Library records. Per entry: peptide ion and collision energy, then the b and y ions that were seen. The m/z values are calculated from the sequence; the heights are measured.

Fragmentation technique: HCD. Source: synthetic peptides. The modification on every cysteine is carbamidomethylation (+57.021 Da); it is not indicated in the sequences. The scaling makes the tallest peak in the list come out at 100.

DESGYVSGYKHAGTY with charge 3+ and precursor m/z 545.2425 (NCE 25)
182.081	4	y1
245.077	32	b2
283.129	2	y2
332.109	3	b3
448.717	1	y8++
492.233	8	y9++
541.767	12	y10++
548.246	1	y5
623.299	5	y11++
651.809	25	y12++
676.341	1	y6
695.325	100	y13++
759.847	1	y14++
896.426	3	y8
983.458	7	y9
1082.526	2	y10

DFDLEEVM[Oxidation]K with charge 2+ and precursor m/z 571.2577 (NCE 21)
147.113	7	y1
263.103	41	b2
294.148	7	y2
378.130	47	b3
382.697	1	y6++
393.217	6	y3
440.210	3	y7++
491.214	12	b4
513.744	5	y8++
522.259	19	y4
620.256	7	b5
651.302	50	y5
749.299	3	b6
764.386	35	y6
848.367	3	b7
879.413	100	y7
995.403	4	b8

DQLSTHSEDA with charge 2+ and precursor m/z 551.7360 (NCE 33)
205.082	18	y2
244.093	100	b2
357.177	7	b3
421.157	1	y4
430.193	1	y8++
444.209	1	b4
507.212	1	b9++
558.215	17	y5
659.263	11	y6
682.315	1	b6
746.295	35	y7
769.348	1	b7
859.379	36	y8
898.390	3	b8
1013.417	2	b9

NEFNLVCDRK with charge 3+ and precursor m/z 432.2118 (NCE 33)
147.113	11	y1
152.111	9	y2++
209.624	1	y3++
244.093	11	b2
289.639	21	y4++
303.214	22	y2
339.174	17	y5++
391.161	8	b3
395.716	18	y6++
418.241	14	y3
452.737	27	y7++
505.204	5	b4
526.271	8	y8++
578.271	100	y4
618.288	4	b5
677.340	56	y5
790.424	17	y6
904.467	7	y7

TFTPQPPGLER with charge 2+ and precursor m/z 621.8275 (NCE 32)
175.119	4	y1
249.123	35	b2
286.164	4	y5++
304.162	4	y2
334.690	25	y6++
350.171	9	b3
447.246	21	y8++
474.267	2	y4
497.769	10	y9++
571.320	11	y5
668.373	100	y6
796.431	7	y7
893.484	61	y8
994.532	12	y9

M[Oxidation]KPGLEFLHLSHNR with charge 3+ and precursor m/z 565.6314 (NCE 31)
175.119	7	y1
276.138	14	b2
289.162	2	y2
382.202	7	y6++
426.221	3	y3
512.278	2	y8++
513.253	15	y4
535.279	5	b9++
576.799	3	y9++
626.337	13	y5
633.341	4	y10++
661.852	7	y11++
710.378	100	y12++
763.396	13	y6
774.426	2	y13++
819.407	2	b7
876.480	4	y7
932.491	2	b8
1023.548	3	y8
1152.591	1	y9

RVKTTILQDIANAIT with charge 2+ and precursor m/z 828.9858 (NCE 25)
233.150	3	y2
256.177	2	b2
384.272	2	b3
418.230	1	y4
489.267	2	y5
528.314	5	b9++
584.856	5	b10++
602.351	2	y6
620.375	8	b11++
677.396	24	b12++
712.915	100	b13++
769.457	66	b14++
812.535	5	b7
940.594	4	b8
958.520	1	y9
1055.621	6	b9
1168.705	6	b10
1239.742	5	b11
1353.785	1	b12
1424.822	3	b13

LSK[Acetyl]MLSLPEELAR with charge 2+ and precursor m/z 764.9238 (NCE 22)
175.119	3	y1
246.156	4	y2
359.240	3	y3
371.229	18	b3
488.283	2	y4
502.269	23	b4
615.353	22	b5
617.325	1	y5
664.866	25	y11++
702.385	13	b6
708.382	9	y12++
714.378	100	y6
815.470	19	b7
827.462	26	y7
914.494	63	y8
1027.578	37	y9
1158.619	29	y10
1170.608	1	b10
1283.692	1	b11
1328.724	1	y11
1354.729	1	b12

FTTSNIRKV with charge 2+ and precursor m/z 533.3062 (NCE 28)
246.181	4	y2
249.123	36	b2
358.724	3	y6++
402.282	8	y3
409.248	43	y7++
459.772	34	y8++
474.767	2	b8++
515.366	7	y4
629.409	18	y5
716.441	38	y6
817.489	100	y7
820.431	3	b7
918.537	20	y8

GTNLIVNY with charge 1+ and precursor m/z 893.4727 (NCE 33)
273.119	62	b3
296.124	10	y2
386.203	100	b4
499.287	28	b5
598.356	12	b6